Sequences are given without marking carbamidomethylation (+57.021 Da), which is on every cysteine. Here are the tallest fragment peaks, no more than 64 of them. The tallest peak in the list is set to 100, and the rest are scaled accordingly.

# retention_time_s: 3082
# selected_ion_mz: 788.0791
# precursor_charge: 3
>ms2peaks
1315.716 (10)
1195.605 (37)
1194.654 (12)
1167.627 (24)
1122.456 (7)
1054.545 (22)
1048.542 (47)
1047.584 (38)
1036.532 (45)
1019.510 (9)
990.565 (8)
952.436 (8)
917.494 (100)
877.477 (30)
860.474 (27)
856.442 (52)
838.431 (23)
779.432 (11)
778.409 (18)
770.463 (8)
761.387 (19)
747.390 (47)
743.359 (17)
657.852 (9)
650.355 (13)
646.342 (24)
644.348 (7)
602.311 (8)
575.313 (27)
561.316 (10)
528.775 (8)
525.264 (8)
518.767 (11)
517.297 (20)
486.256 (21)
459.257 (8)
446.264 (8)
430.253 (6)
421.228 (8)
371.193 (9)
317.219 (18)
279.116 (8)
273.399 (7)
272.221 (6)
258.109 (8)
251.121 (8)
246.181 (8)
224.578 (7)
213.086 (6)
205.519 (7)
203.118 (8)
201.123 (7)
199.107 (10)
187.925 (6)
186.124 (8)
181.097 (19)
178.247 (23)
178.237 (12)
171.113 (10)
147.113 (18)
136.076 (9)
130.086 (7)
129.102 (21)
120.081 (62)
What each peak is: y1 at 147.11; y2 at 246.18; y3 at 317.22; y4 at 446.26; y5 at 517.30; y6 at 646.34; y7 at 747.39; y8 at 860.47; y9 at 917.49; y10 at 1048.54; y11 at 1195.61; b3 at 258.11; b4 at 371.19; b7 at 743.36; b8 at 856.44; b10 at 1054.55; b11 at 1167.63; b12^2 at 657.85; y1-H2O at 129.10; y1-NH3 at 130.09; b8-H2O at 838.43; b10-H2O at 1036.53; b10-H2O^2 at 518.77; b11-H2O^2 at 575.31; int(GL) at 171.11; int(PT-H2O) at 181.10; int(PT) at 199.11; int(FM-CO) at 251.12; int(FM) at 279.12; int(PTLF) at 459.26; int(IKED) at 486.26; imm. F at 120.08
First choice: EGAIKEDIPTLFMGLTEAEAVK
Conf.: confident
Molecular formula: C105H172N24O35S | Calculated mass: 2361.2138 Da | Mass error: +0.7 ppm | Matched intensity: 69% | Bond coverage: 16 of 21 | Measured neutral mass: 2361.215 Da

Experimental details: This one is from Prevotella intermedia ATCC 25611 = DSM 20706. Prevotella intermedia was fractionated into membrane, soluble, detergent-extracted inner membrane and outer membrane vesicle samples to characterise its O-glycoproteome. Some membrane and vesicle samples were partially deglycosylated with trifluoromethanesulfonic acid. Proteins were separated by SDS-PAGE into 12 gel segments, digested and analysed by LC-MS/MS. Proteolysis was carried out with trypsin. The instrument was Orbitrap Fusion Lumos, and the fragmentation method was HCD.